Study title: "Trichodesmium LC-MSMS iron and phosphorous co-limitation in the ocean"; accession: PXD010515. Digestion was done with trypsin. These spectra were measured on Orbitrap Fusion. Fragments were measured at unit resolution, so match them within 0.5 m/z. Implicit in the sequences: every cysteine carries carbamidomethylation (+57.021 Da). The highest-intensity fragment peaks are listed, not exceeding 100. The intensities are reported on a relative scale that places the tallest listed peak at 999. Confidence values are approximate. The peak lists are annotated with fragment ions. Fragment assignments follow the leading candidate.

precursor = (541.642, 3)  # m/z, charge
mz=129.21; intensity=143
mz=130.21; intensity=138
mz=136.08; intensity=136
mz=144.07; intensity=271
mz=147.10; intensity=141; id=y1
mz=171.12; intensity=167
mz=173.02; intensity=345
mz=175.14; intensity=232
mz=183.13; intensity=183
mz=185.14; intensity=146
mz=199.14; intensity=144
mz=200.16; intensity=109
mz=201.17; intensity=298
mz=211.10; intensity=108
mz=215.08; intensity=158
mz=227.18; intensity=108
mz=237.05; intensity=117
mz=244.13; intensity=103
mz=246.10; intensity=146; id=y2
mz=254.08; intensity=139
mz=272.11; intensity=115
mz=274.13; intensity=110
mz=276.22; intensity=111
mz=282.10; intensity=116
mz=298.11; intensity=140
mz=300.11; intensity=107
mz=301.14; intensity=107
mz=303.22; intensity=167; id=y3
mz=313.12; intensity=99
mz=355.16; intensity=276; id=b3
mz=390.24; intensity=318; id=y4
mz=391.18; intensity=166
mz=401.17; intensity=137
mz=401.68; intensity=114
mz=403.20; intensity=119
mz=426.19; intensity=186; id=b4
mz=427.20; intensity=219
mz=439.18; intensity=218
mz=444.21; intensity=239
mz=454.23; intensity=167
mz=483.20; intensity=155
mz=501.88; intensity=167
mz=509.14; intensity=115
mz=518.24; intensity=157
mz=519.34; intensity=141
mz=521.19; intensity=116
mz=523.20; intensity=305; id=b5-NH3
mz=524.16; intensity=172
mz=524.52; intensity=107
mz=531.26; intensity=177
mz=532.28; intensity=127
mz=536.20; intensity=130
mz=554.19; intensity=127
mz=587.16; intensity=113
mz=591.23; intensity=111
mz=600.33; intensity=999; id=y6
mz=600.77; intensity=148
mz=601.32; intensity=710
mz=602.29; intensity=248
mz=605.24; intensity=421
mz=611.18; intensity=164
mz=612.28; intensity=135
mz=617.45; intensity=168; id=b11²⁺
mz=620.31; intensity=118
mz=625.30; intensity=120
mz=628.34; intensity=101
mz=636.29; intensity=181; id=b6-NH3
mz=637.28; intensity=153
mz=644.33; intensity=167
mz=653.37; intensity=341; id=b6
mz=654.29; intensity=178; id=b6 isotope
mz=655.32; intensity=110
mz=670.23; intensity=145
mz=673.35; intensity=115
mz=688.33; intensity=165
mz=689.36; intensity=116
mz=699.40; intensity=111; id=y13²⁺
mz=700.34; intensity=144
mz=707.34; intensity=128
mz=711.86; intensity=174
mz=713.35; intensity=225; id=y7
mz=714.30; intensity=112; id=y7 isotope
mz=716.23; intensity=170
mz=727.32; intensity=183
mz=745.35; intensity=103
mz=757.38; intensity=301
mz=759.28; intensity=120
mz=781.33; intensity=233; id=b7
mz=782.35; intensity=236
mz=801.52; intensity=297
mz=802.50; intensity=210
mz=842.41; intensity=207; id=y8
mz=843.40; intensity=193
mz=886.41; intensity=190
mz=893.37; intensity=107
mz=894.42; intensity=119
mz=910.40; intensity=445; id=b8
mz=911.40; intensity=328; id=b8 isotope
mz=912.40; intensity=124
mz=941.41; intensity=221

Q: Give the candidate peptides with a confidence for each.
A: KPEANIQEIPISGVK [0.99]